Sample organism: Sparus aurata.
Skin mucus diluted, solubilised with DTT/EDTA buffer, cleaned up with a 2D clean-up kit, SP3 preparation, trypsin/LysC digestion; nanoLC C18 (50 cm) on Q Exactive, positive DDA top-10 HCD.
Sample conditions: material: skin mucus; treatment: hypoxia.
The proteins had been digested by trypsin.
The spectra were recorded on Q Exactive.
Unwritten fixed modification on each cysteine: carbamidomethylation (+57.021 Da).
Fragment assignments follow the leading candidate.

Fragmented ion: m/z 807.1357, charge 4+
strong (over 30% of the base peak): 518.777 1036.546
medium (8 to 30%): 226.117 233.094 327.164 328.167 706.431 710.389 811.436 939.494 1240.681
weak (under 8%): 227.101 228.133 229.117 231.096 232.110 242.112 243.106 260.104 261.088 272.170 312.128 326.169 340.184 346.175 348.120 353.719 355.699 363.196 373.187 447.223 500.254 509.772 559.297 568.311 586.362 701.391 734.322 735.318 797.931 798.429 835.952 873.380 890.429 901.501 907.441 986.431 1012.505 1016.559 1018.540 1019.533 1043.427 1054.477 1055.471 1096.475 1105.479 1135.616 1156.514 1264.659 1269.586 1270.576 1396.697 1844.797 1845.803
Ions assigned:
363.196: y3
500.254: y4
710.389: y6
355.699: y6++
811.436: y7
939.494: y8
1036.546: y9
518.777: y9++
1135.616: y10
568.311: y10++
1264.659: y11
1012.505: y17++
233.094: b2
346.175: b3
447.223: b4
1105.479: b9
1018.540: y9-H2O
509.772: y9-H2O++
328.167: b3-H2O
226.117: internal PQ
228.133: internal IN
229.117: internal EV
231.096: internal TE
243.106: internal NQ
261.088: internal ME
326.169: internal EVP
327.164: internal PQT
348.120: internal SME
Proposed peptide: MTITEFMNHPWINQSMEVPQTPLHTSR
Conf.: high
Could also be: none in contention
Modifications: none | Monoisotopic mass: 3224.5205 Da | Explained intensity: 69%